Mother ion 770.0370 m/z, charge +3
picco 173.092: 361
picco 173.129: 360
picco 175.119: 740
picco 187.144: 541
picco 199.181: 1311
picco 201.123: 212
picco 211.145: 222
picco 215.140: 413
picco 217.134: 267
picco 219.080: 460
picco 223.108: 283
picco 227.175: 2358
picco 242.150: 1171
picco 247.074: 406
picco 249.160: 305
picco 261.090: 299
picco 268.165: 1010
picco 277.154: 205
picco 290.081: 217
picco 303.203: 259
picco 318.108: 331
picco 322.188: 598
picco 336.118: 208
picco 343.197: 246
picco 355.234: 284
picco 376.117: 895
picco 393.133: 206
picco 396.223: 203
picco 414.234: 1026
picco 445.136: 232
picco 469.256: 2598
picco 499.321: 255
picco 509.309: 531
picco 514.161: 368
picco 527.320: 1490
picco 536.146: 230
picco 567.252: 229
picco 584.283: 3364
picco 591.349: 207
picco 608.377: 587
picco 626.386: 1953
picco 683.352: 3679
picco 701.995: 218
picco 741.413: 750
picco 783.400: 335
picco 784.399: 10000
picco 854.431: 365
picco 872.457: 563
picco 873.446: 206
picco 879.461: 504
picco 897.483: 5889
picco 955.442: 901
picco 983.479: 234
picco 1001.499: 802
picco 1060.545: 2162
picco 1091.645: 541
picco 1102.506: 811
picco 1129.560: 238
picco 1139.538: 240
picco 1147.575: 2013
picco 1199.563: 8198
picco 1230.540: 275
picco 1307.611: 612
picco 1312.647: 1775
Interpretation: ATLQLVDMEC(cam)SYLTVDFFR (confidence 99%)
PTMs: carbamidomethylation on C10 | Chemical formula: C103H158N24O32S2 | Error: -1.0 ppm | Share of listed intensity explained: 70% | Cleavages seen: 16 of 18 | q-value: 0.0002 | Order not shown by the fragments: A1-T2, L3-Q4
Ions assigned:
173.092,b2
173.129,int. TV-CO
175.119,y1
187.144,int. TL-CO
201.123,int. TV
215.140,int. TL
219.080,int. DM-CO
242.150,int. LQ
247.074,int. DM
249.160,int. YL-CO
261.090,int. ME
268.165,b3-H2O
277.154,int. YL
290.081,int. EC(cam)
322.188,y2
343.197,int. TLQ
355.234,int. LQL
376.117,int. DME
396.223,b4-H2O
414.234,b4
469.256,y3
499.321,a5
509.309,b5-H2O
527.320,b5
536.146,int. DMEC(cam)
567.252,y4-NH3
584.283,y4
608.377,b6-H2O
626.386,b6
683.352,y5
741.413,b7
784.399,y6
872.457,b8
897.483,y7
983.479,b9-H2O
1001.499,b9
1060.545,y8
1129.560,y9-H2O
1147.575,y9
1230.540,b11-H2O
1307.611,y10

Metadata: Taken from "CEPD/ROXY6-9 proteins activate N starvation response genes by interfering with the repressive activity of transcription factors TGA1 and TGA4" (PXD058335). Taxon: Arabidopsis thaliana. Conditions of this sample: strain: Col-0; material: root; treatment: biotin 150 µM, 1 h; extract: streptavidin pull-down of biotinylated proteins. Digested with trypsin. Note that the instrument was Q Exactive HF. Where isotope peaks gave a fragment's charge, it was converted to its singly charged m/z.